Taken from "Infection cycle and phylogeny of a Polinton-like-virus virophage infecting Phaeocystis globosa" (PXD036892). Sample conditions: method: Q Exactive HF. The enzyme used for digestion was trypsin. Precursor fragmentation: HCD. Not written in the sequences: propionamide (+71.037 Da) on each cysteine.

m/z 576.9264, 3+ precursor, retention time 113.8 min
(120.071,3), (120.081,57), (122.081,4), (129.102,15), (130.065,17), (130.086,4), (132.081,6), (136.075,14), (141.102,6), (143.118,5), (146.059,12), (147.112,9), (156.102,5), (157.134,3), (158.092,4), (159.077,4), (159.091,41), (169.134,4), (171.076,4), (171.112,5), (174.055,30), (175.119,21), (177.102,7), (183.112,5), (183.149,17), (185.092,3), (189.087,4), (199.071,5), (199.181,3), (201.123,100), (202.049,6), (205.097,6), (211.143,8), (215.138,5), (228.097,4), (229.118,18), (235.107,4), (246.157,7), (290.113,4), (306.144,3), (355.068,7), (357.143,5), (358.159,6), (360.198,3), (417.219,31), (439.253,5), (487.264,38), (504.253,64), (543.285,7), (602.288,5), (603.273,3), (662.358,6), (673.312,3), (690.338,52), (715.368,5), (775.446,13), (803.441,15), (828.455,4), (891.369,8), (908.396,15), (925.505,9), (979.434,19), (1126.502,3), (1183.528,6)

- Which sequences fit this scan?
  DIESTGFAW[Dioxidation]WSGNAR
ID confidence: good

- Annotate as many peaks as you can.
  y1 = 175.12; y2 = 246.16; y3 = 360.20; y4 = 417.22; y5 = 504.25; y6 = 690.34; y7 = 908.40; y8 = 979.43; y9 = 1126.50; y10 = 1183.53; b2 = 229.12; b3 = 358.16; y1-NH3 = 158.09; y6-NH3 = 673.31; y7-NH3 = 891.37; a2 = 201.12; TG internal = 159.08; ST-H2O internal = 171.08; GF-CO internal = 177.10; ST internal = 189.09; GF internal = 205.10; AW[Dioxidation] internal = 290.11; TGF internal = 306.14; Imm-F = 120.08; Imm-W = 159.09

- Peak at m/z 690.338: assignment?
  The ion observed at m/z 690.338 is y6. It represents the last 6 residues (WSGNAR), charge 1+.